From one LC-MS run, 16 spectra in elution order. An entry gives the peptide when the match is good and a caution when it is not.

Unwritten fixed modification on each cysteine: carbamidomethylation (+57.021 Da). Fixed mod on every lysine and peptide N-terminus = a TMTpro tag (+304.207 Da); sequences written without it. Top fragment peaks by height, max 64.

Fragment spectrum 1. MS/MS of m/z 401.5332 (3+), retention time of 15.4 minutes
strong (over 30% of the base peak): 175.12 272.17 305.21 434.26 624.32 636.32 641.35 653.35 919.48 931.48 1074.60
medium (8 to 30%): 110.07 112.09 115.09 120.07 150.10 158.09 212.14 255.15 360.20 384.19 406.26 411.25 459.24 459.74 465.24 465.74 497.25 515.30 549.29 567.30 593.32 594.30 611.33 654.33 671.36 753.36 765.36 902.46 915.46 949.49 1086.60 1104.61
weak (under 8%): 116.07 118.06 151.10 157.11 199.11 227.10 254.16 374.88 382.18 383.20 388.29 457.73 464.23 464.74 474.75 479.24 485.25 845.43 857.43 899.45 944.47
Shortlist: {"ESS[+79.9663]SRPR": "possible, 50%", "ES[+79.9663]SSRPR": "possible, 45%"}
Localization is not certain.
Interpreted peaks under the best match:
  175.12 y1+ +R
  272.17 y2+ +P
  515.30 y4+ +SR
  434.26 b1+ +E
  157.11 y1-H2O+
  158.09 y1-NH3+
  254.16 y2-H2O+
  255.15 y2-NH3+
  411.25 y3-NH3+
  671.36 y6-H3PO4+
  406.26 a1+
  112.09 imm(R-NH3)
  305.21 intact tag

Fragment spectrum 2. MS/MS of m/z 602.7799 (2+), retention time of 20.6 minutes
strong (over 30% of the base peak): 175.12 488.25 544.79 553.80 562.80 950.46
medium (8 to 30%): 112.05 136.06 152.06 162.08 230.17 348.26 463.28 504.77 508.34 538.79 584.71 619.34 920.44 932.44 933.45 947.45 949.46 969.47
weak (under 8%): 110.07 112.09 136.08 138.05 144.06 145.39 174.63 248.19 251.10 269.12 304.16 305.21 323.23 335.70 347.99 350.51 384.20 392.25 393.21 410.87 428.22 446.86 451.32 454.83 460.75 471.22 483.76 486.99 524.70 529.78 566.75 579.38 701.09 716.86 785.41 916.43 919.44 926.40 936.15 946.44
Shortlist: {"ASSS[+79.9663]SPER": "possible, 45%", "ASS[+79.9663]SSPER": "possible, 45%"}
Localization is not certain.
Interpreted peaks under the best match:
  175.12 y1+ +R
  304.16 y2+ +E
  488.25 y4+ +SP
  463.28 b2+ +AS
  471.22 y4-NH3+
  619.34 b4-H3PO4+
  348.26 a1+
  553.80 prec-H3PO4++
  112.09 imm(R-NH3)
  305.21 intact tag

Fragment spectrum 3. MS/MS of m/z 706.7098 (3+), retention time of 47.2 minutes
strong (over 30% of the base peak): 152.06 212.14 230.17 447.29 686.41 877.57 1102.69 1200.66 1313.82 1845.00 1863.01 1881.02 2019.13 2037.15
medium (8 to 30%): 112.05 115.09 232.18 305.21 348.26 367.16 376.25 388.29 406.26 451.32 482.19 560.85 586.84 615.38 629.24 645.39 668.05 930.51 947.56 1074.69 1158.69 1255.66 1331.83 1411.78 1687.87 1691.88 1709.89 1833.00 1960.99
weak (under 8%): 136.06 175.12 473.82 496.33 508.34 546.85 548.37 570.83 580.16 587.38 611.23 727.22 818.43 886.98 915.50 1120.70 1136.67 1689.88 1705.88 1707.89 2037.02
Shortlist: {"TS[+79.9663]SSETEEKK": "possible, 50%", "TSS[+79.9663]SETEEKK": "unlikely, 20%", "TSSS[+79.9663]ETEEKK": "unlikely, 15%", "anything else": "unlikely, 15%"}
Localization is not certain.
Interpreted peaks under the best match:
  451.32 y1+ +K
  686.41 y6++
  406.26 b1+ +T
  305.21 intact tag

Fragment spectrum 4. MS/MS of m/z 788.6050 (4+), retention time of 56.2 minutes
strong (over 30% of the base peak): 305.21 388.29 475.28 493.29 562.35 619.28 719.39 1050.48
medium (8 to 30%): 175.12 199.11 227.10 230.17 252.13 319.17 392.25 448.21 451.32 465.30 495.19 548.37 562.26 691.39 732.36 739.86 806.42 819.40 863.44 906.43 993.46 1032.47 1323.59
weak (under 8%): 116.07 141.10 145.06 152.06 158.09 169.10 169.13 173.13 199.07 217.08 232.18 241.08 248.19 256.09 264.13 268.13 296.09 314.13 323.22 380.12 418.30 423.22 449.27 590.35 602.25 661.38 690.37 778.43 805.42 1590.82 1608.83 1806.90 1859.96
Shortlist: {"STPESGES[+79.9663]DKES[+79.9663]VGSSSLGNEGSR": "confident, 98%"}
Interpreted peaks:
  175.12 y1+ +R
  319.17 y3+ +GS
  448.21 y4+ +E
  562.26 y5+ +N
  619.28 y6+ +G
  732.36 y7+ +L
  819.40 y8+ +S
  906.43 y9+ +S
  993.46 y10+ +S
  1050.48 y11+ +G
  392.25 b1+ +S
  493.29 b2+ +T
  590.35 b3+ +P
  719.39 b4+ +E
  806.42 b5+ +S
  863.44 b6+ +G
  158.09 y1-NH3+
  602.25 y6-NH3+
  1032.47 y11-H2O+
  475.28 b2-H2O+
  1608.83 b10-H3PO4+
  465.30 a2+
  562.35 a3+
  691.39 a4+
  778.43 a5+
  145.06 int(SG)
  199.07 int(ES-H2O)
  199.11 int(TP)
  217.08 int(ES)
  227.10 int(PE)
  314.13 int(PES)
  305.21 intact tag

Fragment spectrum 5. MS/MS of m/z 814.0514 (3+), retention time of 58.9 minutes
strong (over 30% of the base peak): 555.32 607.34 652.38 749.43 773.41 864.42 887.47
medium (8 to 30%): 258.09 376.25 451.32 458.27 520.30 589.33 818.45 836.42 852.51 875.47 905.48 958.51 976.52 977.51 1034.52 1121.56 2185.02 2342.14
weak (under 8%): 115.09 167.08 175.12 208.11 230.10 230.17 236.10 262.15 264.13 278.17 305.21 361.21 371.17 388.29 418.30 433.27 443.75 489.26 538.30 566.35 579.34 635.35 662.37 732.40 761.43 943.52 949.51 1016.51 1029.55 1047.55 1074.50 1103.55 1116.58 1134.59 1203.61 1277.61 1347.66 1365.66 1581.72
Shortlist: {"AGSSPCLGSSSAASS[+79.9663]PPPPVSR": "confident, 98%"}
Interpreted peaks:
  175.12 y1+ +R
  262.15 y2+ +S
  458.27 y4+ +PV
  555.32 y5+ +P
  278.17 y5++
  652.38 y6+ +P
  749.43 y7+ +P
  1074.50 y10+ +ASS[+79.9663]
  376.25 b1+ +A
  433.27 b2+ +G
  520.30 b3+ +S
  607.34 b4+ +S
  864.42 b6+ +PC
  977.51 b7+ +L
  1034.52 b8+ +G
  1121.56 b9+ +S
  538.30 y5-NH3+
  635.35 y6-NH3+
  732.40 y7-NH3+
  818.45 y8-H3PO4+
  905.48 y9-H3PO4+
  976.52 y10-H3PO4+
  1047.55 y11-H3PO4+
  1134.59 y12-H3PO4+
  1365.66 y15-H3PO4+
  589.33 b4-H2O+
  1016.51 b8-H2O+
  1103.55 b9-H2O+
  1277.61 b11-H2O+
  579.34 a4+
  836.42 a6+
  949.51 a7+
  230.10 int(PC-CO)
  258.09 int(PC)
  371.17 int(PCL)
  305.21 intact tag

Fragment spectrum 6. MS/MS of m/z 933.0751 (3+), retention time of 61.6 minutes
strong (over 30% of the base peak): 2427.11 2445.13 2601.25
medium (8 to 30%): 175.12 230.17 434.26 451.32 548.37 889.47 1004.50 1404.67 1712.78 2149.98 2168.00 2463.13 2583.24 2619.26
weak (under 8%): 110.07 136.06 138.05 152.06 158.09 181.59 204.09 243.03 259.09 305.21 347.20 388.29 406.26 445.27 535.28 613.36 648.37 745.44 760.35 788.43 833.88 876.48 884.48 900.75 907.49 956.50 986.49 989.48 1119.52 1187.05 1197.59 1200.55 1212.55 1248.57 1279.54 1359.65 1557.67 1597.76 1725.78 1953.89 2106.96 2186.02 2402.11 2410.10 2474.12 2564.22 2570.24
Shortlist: {"EPLTMHS[+79.9663]DREDDTAS[+79.9663]ISTATR": "probable, 90%", "EPLTMHS[+79.9663]DREDDT[+79.9663]ASISTATR": "unlikely, 5%"}
Localization is not certain.
Interpreted peaks under the best match:
  175.12 y1+ +R
  347.20 y3+ +AT
  535.28 y5+ +ST
  648.37 y6+ +I
  434.26 b1+ +E
  745.44 b4+ +PLT
  876.48 b5+ +M
  158.09 y1-NH3+
  788.43 y8-H3PO4+
  889.47 y9-H3PO4+
  1004.50 y10-H3PO4+
  1119.52 y11-H3PO4+
  1248.57 y12-H3PO4+
  1404.67 y13-H3PO4+
  760.35 y14-H3PO4++
  1197.59 b8-H3PO4+
  1597.76 b11-H3PO4+
  1712.78 b12-H3PO4+
  406.26 a1+
  110.07 imm(H)
  305.21 intact tag

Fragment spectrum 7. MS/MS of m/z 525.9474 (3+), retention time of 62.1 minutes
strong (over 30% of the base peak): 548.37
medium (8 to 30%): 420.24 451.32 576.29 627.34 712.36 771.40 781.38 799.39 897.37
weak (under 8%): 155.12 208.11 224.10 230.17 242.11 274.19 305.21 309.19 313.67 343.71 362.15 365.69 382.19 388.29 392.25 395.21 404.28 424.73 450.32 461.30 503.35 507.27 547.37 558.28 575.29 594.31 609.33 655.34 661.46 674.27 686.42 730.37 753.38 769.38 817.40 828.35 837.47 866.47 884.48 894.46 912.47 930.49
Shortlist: {"DSS[+79.9663]PGSLPK": "confident, 98%"}
Interpreted peaks:
  451.32 y1+ +K
  548.37 y2+ +P
  661.46 y3+ +L
  420.24 b1+ +D
  507.27 b2+ +S
  674.27 b3+ +S[+79.9663]
  828.35 b5+ +PG
  576.29 b3-H3PO4+
  730.37 b5-H3PO4+
  817.40 b6-H3PO4+
  897.37 b6-H2O+
  930.49 b7-H3PO4+
  392.25 a1+
  224.10 int(PGS-H2O)
  242.11 int(PGS)
  305.21 intact tag

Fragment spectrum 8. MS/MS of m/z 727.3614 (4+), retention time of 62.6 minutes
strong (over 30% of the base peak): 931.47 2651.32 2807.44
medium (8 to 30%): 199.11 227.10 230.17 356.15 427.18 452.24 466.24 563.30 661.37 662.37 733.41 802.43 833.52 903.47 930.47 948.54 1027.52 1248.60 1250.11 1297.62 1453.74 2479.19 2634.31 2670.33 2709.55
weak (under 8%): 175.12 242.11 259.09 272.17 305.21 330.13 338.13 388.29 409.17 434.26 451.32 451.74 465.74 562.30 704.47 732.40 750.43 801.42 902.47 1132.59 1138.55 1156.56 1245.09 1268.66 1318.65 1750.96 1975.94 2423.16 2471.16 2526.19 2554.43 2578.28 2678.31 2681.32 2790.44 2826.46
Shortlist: {"SSSFSEEKGES[+79.9663]DDEKPR": "probable, 85%", "anything else": "unlikely, 15%"}
Interpreted peaks:
  175.12 y1+ +R
  272.17 y2+ +P
  704.47 y3+ +K
  833.52 y4+ +E
  948.54 y5+ +D
  1132.59 y7-H3PO4+
  1318.65 y9-H3PO4+
  1750.96 y10-H3PO4+
  1975.94 b13-H3PO4+
  305.21 intact tag

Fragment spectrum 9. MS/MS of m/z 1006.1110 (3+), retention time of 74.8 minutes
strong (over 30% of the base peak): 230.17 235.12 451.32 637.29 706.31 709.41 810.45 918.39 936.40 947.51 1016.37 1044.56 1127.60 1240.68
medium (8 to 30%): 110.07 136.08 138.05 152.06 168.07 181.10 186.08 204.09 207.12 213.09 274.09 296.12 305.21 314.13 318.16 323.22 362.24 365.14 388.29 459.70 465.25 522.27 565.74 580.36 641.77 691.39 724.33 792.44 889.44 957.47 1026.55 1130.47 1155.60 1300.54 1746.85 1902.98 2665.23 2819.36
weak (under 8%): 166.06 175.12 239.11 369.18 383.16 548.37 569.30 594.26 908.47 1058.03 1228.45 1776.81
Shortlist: {"GCDS[+79.9663]PDPDTSYVLT[+79.9663]PHTEEK": "confident, 99%"}
Interpreted peaks:
  451.32 y1+ +K
  580.36 y2+ +E
  709.41 y3+ +E
  810.45 y4+ +T
  947.51 y5+ +H
  1044.56 y6+ +P
  362.24 b1+ +G
  522.27 b2+ +C
  637.29 b3+ +D
  1016.37 b6+ +S[+79.9663]PD
  1228.45 b8+ +PD
  691.39 y3-H2O+
  792.44 y4-H2O+
  465.25 y5-H2O++
  1026.55 y6-H2O+
  1127.60 y7-H3PO4+
  1240.68 y8-H3PO4+
  1902.98 y14-H3PO4+
  1058.03 y16-H3PO4++
  706.31 b4-H3PO4+
  918.39 b6-H3PO4+
  1130.47 b8-H3PO4+
  207.12 int(PH-CO)
  213.09 int(PD)
  235.12 int(PH)
  239.11 int(HT)
  296.12 int(PDT-H2O)
  314.13 int(PDT)
  594.26 int(PHTEE)
  110.07 imm(H)
  136.08 imm(Y)
  305.21 intact tag

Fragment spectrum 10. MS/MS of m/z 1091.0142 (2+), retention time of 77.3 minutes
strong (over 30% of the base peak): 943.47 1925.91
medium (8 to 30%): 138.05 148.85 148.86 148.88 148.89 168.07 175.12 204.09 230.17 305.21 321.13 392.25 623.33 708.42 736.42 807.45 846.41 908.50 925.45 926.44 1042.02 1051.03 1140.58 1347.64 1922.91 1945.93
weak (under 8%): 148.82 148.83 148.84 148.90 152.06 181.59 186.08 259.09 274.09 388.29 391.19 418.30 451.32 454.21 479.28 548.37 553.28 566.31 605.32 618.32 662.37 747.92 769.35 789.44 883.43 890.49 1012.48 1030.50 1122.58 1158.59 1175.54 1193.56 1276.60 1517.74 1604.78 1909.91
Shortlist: {"SSSGLATYS[+79.9663]PPMGAVSER": "confident, 98%"}
Interpreted peaks:
  175.12 y1+ +R
  391.19 y3+ +SE
  618.32 y6+ +GAV
  846.41 y8+ +PM
  943.47 y9+ +P
  392.25 b1+ +S
  479.28 b2+ +S
  566.31 b3+ +S
  623.33 b4+ +G
  736.42 b5+ +L
  807.45 b6+ +A
  908.50 b7+ +T
  925.45 y9-H2O+
  926.44 y9-NH3+
  1012.48 y10-H3PO4+
  1175.54 y11-H3PO4+
  1276.60 y12-H3PO4+
  1347.64 y13-H3PO4+
  1517.74 y15-H3PO4+
  1604.78 y16-H3PO4+
  605.32 b4-H2O+
  789.44 b6-H2O+
  890.49 b7-H2O+
  1140.58 b9-H3PO4+
  708.42 a5+
  1042.02 prec-H3PO4++
  454.21 int(PPMGA)
  553.28 int(PPMGAV)
  305.21 intact tag

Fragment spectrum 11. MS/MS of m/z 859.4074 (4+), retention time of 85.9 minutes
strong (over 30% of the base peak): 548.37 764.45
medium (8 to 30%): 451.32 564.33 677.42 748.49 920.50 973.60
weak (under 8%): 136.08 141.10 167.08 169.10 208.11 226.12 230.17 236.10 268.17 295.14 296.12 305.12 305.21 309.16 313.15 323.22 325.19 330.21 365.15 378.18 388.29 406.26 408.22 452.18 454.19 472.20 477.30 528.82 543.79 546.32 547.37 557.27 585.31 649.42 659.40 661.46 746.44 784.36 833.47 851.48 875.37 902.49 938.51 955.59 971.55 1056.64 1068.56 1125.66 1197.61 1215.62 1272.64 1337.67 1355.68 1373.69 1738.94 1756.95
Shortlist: {"TASISSSPSEGT[+79.9663]PAVGSYGCT[+79.9663]PQSLPK": "possible, 40%", "TASISSSPS[+79.9663]EGTPAVGSYGCT[+79.9663]PQSLPK": "unlikely, 20%", "TASISSSPSEGTPAVGS[+79.9663]YGCT[+79.9663]PQSLPK": "unlikely, 15%", "TASISSSPSEGTPAVGSY[+79.9663]GCT[+79.9663]PQSLPK": "unlikely, 10%"}
Localization is not certain.
Interpreted peaks under the best match:
  451.32 y1+ +K
  548.37 y2+ +P
  661.46 y3+ +L
  748.49 y4+ +S
  973.60 y6+ +PQ
  406.26 b1+ +T
  477.30 b2+ +A
  564.33 b3+ +S
  677.42 b4+ +I
  764.45 b5+ +S
  851.48 b6+ +S
  938.51 b7+ +S
  955.59 y6-H2O+
  1056.64 y7-H3PO4+
  528.82 y7-H3PO4++
  546.32 b3-H2O+
  659.40 b4-H2O+
  746.44 b5-H2O+
  833.47 b6-H2O+
  920.50 b7-H2O+
  649.42 a4+
  141.10 int(PA-CO)
  169.10 int(PA)
  226.12 int(PQ)
  268.17 int(PAV)
  295.14 int(PQS-H2O)
  313.15 int(PQS)
  325.19 int(PAVG)
  365.15 int(GSYG)
  136.08 imm(Y)
  305.21 intact tag

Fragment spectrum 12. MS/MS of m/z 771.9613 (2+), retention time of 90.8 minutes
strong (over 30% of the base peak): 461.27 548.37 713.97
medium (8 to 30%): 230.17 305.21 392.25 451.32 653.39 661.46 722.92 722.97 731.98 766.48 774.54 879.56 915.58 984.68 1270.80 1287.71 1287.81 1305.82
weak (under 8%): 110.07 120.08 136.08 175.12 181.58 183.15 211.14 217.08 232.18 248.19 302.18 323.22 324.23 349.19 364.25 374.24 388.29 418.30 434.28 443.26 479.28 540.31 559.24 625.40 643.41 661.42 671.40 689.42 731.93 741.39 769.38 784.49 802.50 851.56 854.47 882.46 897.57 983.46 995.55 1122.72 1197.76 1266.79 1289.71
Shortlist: {"SS[+79.9663]PIILPK": "confident, 99%"}
Interpreted peaks:
  451.32 y1+ +K
  548.37 y2+ +P
  661.46 y3+ +L
  774.54 y4+ +I
  984.68 y6+ +PI
  392.25 b1+ +S
  559.24 b2+ +S[+79.9663]
  769.38 b4+ +PI
  882.46 b5+ +I
  995.55 b6+ +L
  461.27 b2-H3PO4+
  671.40 b4-H3PO4+
  784.49 b5-H3PO4+
  897.57 b6-H3PO4+
  364.25 a1+
  741.39 a4+
  854.47 a5+
  722.97 prec-H3PO4++
  183.15 int(PI-CO)
  211.14 int(PI)
  324.23 int(PII)
  305.21 intact tag

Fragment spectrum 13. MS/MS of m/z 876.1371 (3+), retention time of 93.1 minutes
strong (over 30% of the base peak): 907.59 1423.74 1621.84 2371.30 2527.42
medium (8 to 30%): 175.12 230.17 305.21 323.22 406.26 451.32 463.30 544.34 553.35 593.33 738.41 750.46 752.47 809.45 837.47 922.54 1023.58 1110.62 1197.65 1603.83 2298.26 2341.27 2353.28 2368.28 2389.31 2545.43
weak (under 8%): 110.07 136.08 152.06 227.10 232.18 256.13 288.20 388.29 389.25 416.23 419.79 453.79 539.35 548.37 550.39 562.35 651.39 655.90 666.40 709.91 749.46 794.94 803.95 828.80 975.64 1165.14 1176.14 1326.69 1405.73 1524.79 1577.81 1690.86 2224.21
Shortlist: {"TKS[+79.9663]PTPESSTIASYVTLR": "probable, 85%", "TKSPT[+79.9663]PESSTIASYVTLR": "unlikely, 15%"}
Localization is not certain.
Interpreted peaks under the best match:
  175.12 y1+ +R
  288.20 y2+ +L
  389.25 y3+ +T
  651.39 y5+ +YV
  738.41 y6+ +S
  809.45 y7+ +A
  922.54 y8+ +I
  1023.58 y9+ +T
  1110.62 y10+ +S
  1197.65 y11+ +S
  1326.69 y12+ +E
  1423.74 y13+ +P
  1524.79 y14+ +T
  1621.84 y15+ +P
  406.26 b1+ +T
  419.79 b2++ +K
  1603.83 b9+
  1405.73 y13-H2O+
  1690.86 y16-H3PO4+
  907.59 b3-H3PO4+
  553.35 b5-H3PO4++
  593.33 b5-H2O++
  666.40 b7-H3PO4++
  709.91 b8-H3PO4++
  803.95 b10-H3PO4++
  227.10 int(PE)
  136.08 imm(Y)
  305.21 intact tag

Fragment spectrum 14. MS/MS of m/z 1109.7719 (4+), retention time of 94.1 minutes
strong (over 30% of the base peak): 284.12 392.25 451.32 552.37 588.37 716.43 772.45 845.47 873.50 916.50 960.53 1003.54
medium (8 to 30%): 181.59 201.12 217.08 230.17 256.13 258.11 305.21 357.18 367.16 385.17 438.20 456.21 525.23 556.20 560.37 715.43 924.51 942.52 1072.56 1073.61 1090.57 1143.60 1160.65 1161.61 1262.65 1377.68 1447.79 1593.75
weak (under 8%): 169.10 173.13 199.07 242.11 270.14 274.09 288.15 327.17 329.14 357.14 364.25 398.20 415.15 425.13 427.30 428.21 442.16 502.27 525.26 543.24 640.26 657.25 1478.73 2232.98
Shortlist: {"SPVQEASSATDTDTNS[+79.9663]QEDPADTASVSSLSLSTGYTK": "unlikely, 35%", "SPVQEASSATDTDTNSQEDPADTAS[+79.9663]VSSLSLSTGYTK": "unlikely, 30%", "SPVQEASSATDTDTNSQEDPADT[+79.9663]ASVSSLSLSTGYTK": "unlikely, 15%", "SPVQEASSATDTDT[+79.9663]NSQEDPADTASVSSLSLSTGYTK": "unlikely, 15%"}
Localization is not certain.
Interpreted peaks under the best match:
  451.32 y1+ +K
  552.37 y2+ +T
  715.43 y3+ +Y
  772.45 y4+ +G
  873.50 y5+ +T
  960.53 y6+ +S
  1073.61 y7+ +L
  1160.65 y8+ +S
  1447.79 y11+ +SSL
  392.25 b1+ +S
  588.37 b3+ +PV
  716.43 b4+ +Q
  845.47 b5+ +E
  916.50 b6+ +A
  1003.54 b7+ +S
  1090.57 b8+ +S
  1161.61 b9+ +A
  1262.65 b10+ +T
  1377.68 b11+ +D
  1478.73 b12+ +T
  1593.75 b13+ +D
  942.52 y6-H2O+
  1072.56 b8-H2O+
  1143.60 b9-H2O+
  364.25 a1+
  560.37 a3+
  169.10 int(PA)
  173.13 int(SL-CO)
  199.07 int(TD-H2O)
  201.12 int(SL)
  217.08 int(TD)
  258.11 int(QE)
  270.14 int(SSL-H2O)
  284.12 int(DPA)
  288.15 int(SSL)
  329.14 int(QEA)
  357.18 int(VQE)
  385.17 int(PADT)
  428.21 int(VQEA)
  456.21 int(PADTA)
  525.26 int(PVQEA)
  543.24 int(PADTAS)
  305.21 intact tag

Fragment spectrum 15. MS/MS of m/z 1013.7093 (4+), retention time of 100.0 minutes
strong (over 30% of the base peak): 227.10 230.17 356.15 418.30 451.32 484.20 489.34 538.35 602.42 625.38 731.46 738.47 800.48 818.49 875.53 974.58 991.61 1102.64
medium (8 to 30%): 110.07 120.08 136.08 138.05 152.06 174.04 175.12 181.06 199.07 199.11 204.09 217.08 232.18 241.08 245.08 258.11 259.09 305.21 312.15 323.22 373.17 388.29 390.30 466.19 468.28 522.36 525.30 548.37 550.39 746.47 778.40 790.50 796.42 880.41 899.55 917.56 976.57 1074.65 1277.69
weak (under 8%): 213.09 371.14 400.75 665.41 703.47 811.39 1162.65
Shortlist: {"IALESVGQPEEQMES[+79.9663]GNCSGGDDDWTHLSSK": "possible, 50%", "IALESVGQPEEQMESGNCS[+79.9663]GGDDDWTHLSSK": "possible, 45%"}
Localization is not certain.
Interpreted peaks under the best match:
  451.32 y1+ +K
  538.35 y2+ +S
  625.38 y3+ +S
  738.47 y4+ +L
  875.53 y5+ +H
  976.57 y6+ +T
  1162.65 y7+ +W
  1277.69 y8+ +D
  811.39 y12++
  418.30 b1+ +I
  489.34 b2+ +A
  602.42 b3+ +L
  731.46 b4+ +E
  818.49 b5+ +S
  917.56 b6+ +V
  974.58 b7+ +G
  1102.64 b8+ +Q
  800.48 b5-H2O+
  899.55 b6-H2O+
  390.30 a1+
  703.47 a4+
  790.50 a5+
  1074.65 a8+
  199.07 int(ES-H2O)
  199.11 int(PE-CO)
  217.08 int(ES)
  227.10 int(PE)
  241.08 int(EE-H2O)
  258.11 int(EQ)
  259.09 int(EE)
  356.15 int(PEE)
  373.17 int(ESVG)
  484.20 int(QPEE)
  110.07 imm(H)
  305.21 intact tag

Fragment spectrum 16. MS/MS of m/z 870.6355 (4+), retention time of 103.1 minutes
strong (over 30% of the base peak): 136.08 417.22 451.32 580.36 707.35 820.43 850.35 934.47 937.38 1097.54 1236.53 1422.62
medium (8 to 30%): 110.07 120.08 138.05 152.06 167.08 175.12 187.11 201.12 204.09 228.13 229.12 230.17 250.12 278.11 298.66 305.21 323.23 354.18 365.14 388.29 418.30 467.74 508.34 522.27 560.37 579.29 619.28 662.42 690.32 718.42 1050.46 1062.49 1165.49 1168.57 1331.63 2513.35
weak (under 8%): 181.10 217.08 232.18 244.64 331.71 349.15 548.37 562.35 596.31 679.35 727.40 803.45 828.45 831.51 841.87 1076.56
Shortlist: {"GCGQINYAYFDS[+79.9663]PTVSVADLSCASDQNR": "probable, 90%", "GCGQINYAYFDSPT[+79.9663]VSVADLSCASDQNR": "unlikely, 10%"}
Localization is not certain.
Interpreted peaks under the best match:
  175.12 y1+ +R
  417.22 y3+ +QN
  619.28 y5+ +SD
  690.32 y6+ +A
  850.35 y7+ +C
  937.38 y8+ +S
  1050.46 y9+ +L
  1165.49 y10+ +D
  1236.53 y11+ +A
  1422.62 y13+ +SV
  522.27 b2+ +GC
  579.29 b3+ +G
  707.35 b4+ +Q
  820.43 b5+ +I
  934.47 b6+ +N
  1097.54 b7+ +Y
  1168.57 b8+ +A
  1331.63 b9+ +Y
  679.35 a4+
  187.11 int(VS)
  201.12 int(TV)
  228.13 int(IN)
  229.12 int(DL)
  250.12 int(NY-CO)
  278.11 int(NY)
  349.15 int(NYA)
  120.08 imm(F)
  136.08 imm(Y)
  305.21 intact tag

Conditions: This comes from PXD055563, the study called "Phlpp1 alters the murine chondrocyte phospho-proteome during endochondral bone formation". Sample origin: Mus musculus. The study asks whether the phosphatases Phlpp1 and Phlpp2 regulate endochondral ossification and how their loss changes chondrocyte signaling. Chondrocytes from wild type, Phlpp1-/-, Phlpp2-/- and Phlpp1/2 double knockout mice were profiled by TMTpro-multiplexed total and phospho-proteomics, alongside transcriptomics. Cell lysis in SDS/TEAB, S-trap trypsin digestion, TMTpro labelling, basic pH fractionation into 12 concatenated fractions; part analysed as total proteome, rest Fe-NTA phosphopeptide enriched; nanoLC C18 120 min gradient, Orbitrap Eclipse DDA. Sample details: material: chondrocytes; extract: phosphopeptide enriched (Fe-NTA); fraction: 05. Proteins were proteolysed with trypsin.